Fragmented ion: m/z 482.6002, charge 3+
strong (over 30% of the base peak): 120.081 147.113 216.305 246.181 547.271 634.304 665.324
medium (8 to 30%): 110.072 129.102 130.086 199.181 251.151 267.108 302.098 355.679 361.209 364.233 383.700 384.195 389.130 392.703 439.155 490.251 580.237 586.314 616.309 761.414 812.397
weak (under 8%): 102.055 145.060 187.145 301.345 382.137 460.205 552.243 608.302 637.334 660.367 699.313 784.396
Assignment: GMRALGVTEDRLK (good, 90%)
Chemical formula: C60H108N20O19S | Theoretical neutral mass: 1444.7820 Da | Precursor mass error: -2.3 ppm | Intensity explained: 15% | Bond coverage: 4 of 12 | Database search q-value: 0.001 | From protein: Mitochondrial proton/calcium exchanger protein (Letm1, Q9Z2I0) | Protein's organism: Mus musculus | Residues the ladder does not order: G1-G6, E9-L12
Fragment matches: 147.113 = y1, 660.367 = y5, 761.414 = y6, 586.314 = b6, 129.102 = y1-H2O, 130.086 = y1-NH3, 102.055 = E immonium

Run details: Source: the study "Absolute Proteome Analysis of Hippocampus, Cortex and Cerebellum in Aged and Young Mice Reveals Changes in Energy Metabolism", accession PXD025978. The sample comes from Mus musculus. Sample details: strain: C57BL/10J; extract: SDS lysate, MED FASP LysC and trypsin digest. Digestion: trypsin. Mass spectrometer Q Exactive HF, fragmentation HCD.